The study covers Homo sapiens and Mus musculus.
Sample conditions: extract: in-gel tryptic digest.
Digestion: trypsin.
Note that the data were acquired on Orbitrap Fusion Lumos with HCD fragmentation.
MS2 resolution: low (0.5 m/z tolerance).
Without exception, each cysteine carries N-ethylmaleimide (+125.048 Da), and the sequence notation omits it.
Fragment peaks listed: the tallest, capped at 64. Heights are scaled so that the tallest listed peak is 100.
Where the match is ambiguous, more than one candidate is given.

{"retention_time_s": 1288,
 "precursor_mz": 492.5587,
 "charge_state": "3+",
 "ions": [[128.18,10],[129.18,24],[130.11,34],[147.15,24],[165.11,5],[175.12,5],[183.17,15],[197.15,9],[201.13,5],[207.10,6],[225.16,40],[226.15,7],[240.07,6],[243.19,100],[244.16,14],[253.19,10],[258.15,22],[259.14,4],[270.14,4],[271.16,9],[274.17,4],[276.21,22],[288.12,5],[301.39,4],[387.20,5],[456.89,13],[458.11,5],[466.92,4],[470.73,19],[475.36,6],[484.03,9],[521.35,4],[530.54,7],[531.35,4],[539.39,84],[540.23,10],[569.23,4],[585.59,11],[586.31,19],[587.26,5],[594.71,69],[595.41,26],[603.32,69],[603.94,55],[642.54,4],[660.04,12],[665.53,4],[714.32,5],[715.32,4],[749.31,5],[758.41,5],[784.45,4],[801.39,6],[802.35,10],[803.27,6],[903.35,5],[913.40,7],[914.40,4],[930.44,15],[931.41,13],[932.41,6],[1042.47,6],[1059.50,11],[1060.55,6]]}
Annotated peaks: y_1 at 147.15 | y_2 at 276.21 | y_6 at 749.31 | y_9 2+ at 539.39 | y_10 2+ at 603.32 | y_11 2+ at 660.04 | b_2 at 271.16 | b_11 2+ at 665.53 | y_1-H2O at 129.18 | y_2-H2O at 258.15 | y_3-H2O at 387.20 | y_9-H2O at 1059.50 | b_2-H2O at 253.19 | a_1 at 130.11 | a_2 at 243.19 | y_9-H2O isotope at 1060.55
Possible sequences:
1. (ac)-DLQGRDEQSEEK [85%]
Intensity explained: 46%; Cleavages seen: 6 of 11; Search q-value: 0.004; Observed mass: 1474.654 Da; Order taken from the database: G4-D6, E7-E10